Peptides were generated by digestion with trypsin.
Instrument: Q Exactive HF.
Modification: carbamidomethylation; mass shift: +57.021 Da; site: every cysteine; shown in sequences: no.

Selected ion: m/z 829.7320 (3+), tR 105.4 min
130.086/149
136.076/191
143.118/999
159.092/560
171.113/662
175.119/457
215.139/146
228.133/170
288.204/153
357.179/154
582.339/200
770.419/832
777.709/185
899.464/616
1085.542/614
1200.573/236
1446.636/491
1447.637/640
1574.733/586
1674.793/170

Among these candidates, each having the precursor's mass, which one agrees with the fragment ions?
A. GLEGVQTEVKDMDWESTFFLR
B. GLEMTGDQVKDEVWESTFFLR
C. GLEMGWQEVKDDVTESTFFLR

It's A: GLEGVQTEVKDMDWESTFFLR.

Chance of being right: 99%
Annotated peaks: 175.119 (y(1) +R) | 288.204 (y(2) +L) | 582.339 (y(4) +FF) | 770.419 (y(6) +ST) | 899.464 (y(7) +E) | 1085.542 (y(8) +W) | 1200.573 (y(9) +D) | 1446.636 (y(11) +DM) | 1574.733 (y(12) +K) | 171.113 (b(2) +GL) | 357.179 (b(4) +EG) | 143.118 (a(2)) | 228.133 (internal-VQ) | 159.092 (immonium W) | 1447.637 (y(11)+i)